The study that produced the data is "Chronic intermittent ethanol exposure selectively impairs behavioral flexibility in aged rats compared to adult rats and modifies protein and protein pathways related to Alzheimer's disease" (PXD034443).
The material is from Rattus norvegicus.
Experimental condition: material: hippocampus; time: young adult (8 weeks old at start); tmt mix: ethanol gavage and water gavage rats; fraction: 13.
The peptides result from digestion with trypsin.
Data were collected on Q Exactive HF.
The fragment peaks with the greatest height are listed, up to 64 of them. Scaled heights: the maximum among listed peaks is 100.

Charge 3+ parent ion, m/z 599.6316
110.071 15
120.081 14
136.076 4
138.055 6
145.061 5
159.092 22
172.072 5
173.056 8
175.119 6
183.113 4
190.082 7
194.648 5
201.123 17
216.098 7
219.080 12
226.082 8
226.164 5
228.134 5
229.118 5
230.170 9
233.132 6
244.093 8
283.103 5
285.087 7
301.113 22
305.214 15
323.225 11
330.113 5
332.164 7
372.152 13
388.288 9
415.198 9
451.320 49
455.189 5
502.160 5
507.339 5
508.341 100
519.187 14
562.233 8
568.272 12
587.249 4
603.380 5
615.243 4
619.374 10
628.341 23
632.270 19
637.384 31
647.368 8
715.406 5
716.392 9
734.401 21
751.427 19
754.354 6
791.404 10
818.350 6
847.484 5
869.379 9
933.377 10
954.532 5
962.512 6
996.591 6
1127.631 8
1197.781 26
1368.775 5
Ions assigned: a2 (145.061) | immonium W (159.092) | b2 (173.056) | int. DL-CO (201.123) | int. NE-CO (216.098) | int. AM[+15.9949] (219.080) | int. NE-H2O (226.082) | y1^2 (226.164) | int. LN (228.134) | int. DL (229.118) | int. NE (244.093) | b3-H2O (283.103) | b3 (301.113) | cleaved tag (305.214) | int. AM[+15.9949]L (332.164) | b4 (372.152) | int. LWD (415.198) | y1 (451.320) | b5-CH4SO (455.189) | b5-NH3 (502.160) | y2 (508.341) | b5 (519.187) | int. M[+15.9949]LWD (562.233) | b6-CH4SO (568.272) | b6-NH3 (615.243) | y3-H2O (619.374) | b6 (632.270) | y3 (637.384) | y4-NH3 (734.401) | y4 (751.427) | b7-CH4SO (754.354) | b7 (818.350) | y5-NH3 (847.484) | b8-CH4SO (869.379) | b8 (933.377) | y6-NH3 (962.512)
Call: DGQAM[+15.9949]LWDLNEGK[+304.2071]
Posterior probability: 99%
PTMs: oxidation on M5 and a TMTpro tag on K13
Precursor mass error: -0.3 ppm
Cleavages seen: 11 of 12
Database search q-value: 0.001
Stretches of unproven order: D1-G2